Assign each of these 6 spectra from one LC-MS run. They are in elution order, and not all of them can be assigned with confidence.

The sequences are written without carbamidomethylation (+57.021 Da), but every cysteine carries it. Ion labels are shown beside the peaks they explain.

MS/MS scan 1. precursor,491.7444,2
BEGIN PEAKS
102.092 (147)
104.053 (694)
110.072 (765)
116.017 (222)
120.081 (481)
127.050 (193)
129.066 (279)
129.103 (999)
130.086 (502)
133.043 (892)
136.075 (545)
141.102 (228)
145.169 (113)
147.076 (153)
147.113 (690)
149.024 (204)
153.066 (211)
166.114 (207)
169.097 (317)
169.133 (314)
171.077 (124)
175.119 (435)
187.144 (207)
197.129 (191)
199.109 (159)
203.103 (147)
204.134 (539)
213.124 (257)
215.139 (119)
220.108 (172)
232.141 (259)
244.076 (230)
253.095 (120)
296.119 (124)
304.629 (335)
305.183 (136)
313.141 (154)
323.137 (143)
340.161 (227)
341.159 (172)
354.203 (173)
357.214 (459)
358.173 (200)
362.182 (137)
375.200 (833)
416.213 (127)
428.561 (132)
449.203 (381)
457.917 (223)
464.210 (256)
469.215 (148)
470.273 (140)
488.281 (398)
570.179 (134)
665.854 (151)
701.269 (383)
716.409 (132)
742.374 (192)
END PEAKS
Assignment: no peptide assigned

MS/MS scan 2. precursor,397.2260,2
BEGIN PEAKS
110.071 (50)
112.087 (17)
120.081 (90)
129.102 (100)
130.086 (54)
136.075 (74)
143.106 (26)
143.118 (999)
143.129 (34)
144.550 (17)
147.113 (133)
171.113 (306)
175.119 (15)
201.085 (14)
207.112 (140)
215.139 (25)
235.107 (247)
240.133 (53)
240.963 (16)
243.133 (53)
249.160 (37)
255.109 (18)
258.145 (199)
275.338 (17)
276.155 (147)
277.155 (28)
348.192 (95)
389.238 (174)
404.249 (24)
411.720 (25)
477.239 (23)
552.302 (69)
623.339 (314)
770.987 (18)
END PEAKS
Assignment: unassigned

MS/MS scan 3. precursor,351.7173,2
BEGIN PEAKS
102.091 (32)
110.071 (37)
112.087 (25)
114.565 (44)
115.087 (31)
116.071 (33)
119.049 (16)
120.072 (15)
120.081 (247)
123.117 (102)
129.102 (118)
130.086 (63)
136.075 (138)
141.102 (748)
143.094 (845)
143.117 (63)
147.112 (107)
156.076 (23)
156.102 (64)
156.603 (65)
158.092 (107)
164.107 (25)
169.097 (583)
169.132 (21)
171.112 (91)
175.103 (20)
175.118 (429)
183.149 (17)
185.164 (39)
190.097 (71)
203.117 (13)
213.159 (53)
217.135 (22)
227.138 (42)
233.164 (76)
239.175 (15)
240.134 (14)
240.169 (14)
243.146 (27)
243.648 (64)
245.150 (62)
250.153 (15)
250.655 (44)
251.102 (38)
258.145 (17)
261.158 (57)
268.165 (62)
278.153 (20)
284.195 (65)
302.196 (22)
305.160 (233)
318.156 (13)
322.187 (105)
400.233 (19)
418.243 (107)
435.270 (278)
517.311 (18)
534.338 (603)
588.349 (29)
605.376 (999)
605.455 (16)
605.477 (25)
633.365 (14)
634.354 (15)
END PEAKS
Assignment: unassigned

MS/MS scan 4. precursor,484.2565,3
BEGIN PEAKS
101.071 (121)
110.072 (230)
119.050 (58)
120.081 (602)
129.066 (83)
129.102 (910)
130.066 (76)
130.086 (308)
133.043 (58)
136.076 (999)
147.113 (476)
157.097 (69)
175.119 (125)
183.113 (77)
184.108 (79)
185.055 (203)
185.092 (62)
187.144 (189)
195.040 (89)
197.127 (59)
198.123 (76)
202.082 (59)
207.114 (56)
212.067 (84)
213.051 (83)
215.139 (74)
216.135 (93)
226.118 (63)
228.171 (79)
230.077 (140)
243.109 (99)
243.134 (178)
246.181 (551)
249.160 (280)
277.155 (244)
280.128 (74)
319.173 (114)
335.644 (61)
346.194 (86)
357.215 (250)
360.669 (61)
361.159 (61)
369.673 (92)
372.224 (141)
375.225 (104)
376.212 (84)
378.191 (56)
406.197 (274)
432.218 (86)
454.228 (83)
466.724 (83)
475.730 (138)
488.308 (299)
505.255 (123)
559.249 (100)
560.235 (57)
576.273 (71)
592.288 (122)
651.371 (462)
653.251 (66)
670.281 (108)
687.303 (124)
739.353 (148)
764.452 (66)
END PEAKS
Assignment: no peptide assigned

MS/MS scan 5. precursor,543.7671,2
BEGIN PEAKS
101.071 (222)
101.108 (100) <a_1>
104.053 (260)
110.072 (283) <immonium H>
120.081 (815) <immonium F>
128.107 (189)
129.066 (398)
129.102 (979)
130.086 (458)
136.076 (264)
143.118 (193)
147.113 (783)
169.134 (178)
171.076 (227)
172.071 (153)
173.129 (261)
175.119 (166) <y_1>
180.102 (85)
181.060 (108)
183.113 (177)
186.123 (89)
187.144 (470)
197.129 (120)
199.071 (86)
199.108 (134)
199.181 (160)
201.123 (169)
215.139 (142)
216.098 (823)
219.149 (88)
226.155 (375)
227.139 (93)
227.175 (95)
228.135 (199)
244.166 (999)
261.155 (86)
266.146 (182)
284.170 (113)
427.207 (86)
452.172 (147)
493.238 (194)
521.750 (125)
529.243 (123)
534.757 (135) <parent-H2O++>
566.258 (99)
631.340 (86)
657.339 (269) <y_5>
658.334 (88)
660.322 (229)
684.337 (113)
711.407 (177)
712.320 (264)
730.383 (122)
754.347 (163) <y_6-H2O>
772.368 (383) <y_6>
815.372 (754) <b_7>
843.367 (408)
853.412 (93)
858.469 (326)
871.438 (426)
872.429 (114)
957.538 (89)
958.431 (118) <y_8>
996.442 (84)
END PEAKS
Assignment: KEGDFHTPR (0.45)

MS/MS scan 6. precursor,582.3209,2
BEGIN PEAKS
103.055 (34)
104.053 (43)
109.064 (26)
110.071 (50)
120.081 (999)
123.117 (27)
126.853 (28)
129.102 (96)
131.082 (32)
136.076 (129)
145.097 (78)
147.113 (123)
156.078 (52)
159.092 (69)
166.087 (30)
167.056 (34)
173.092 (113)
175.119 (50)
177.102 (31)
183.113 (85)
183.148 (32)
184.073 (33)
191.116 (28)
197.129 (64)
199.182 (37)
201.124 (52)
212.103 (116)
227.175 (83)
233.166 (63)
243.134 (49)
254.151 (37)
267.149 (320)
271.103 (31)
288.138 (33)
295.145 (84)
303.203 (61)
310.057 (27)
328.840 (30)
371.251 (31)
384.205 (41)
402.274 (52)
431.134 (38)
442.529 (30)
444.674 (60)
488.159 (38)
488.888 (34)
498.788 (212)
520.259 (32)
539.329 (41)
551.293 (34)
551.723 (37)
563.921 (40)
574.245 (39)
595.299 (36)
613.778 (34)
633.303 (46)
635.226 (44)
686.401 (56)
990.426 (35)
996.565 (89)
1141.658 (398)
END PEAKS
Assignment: no reliable match

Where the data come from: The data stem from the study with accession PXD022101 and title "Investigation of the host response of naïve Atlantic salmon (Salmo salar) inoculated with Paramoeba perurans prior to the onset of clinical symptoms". The sample was taken from Salmo salar. Conditions of this sample: material: blood serum. The peptides come from proteins digested with trypsin. Fragmentation: HCD; instrument: Q Exactive.